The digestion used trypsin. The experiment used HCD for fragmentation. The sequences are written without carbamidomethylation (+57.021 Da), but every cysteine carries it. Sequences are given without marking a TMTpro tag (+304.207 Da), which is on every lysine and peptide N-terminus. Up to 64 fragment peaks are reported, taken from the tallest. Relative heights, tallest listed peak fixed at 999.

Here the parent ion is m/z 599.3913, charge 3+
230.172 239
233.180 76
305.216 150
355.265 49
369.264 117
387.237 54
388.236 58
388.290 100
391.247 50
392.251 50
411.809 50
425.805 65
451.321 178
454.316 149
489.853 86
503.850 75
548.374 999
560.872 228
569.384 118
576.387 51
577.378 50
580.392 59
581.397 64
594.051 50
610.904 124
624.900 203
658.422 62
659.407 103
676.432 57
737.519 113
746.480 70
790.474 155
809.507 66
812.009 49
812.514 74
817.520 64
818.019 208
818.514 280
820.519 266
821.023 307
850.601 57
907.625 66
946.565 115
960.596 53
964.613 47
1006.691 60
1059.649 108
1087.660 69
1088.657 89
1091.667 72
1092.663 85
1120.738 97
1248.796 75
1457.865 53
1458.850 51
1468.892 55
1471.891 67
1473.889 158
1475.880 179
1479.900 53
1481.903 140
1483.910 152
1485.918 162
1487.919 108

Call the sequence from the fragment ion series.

Precursor m/z 599.3913, charge 3+, neutral mass 1795.152 Da.

The y series goes from the C-terminus, and its starting value is water plus a proton (19.018):
y1 451.321: +432.303 = K(+304.21)
y2 548.374: +97.053 = P
y3 676.432: +128.058 = Q
y4 790.474: +114.042 = N
y 946.565: +156.091 = a gap consistent with R, or G + V
y 1059.649: +113.084 = L/I
From the last y ion up to MH+: 736.51 = K(+304.21) with the terminal +304.21

From the N-terminus, the b series, with one proton (1.007) as its origin:
b1 737.519: +736.512 = K(+304.21) with the terminal +304.21
b2 850.601: +113.082 = L/I
b3 907.625: +57.024 = G
b4 1006.691: +99.066 = V
b5 1120.738: +114.047 = N
b6 1248.796: +128.058 = Q
Last b -> MH+ - H2O (whole peptide): 529.35 = a gap consistent with K(+304.21) + P

The matching sequence is KIGVNQPK, which has a calculated mass of 1795.150 Da. The ladders do not distinguish L from I.

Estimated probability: 0.99
Fragment assignments: 451.32 y1; 548.37 y2; 676.43 y3; 790.47 y4; 946.57 y6; 1059.65 y7; 737.52 b1; 369.26 b1++; 850.60 b2; 425.81 b2++; 907.63 b3; 454.32 b3++; 1006.69 b4; 503.85 b4++; 1120.74 b5; 560.87 b5++; 1248.80 b6; 624.90 b6++; 658.42 y3-H2O; 659.41 y3-NH3; 305.22 cleaved tag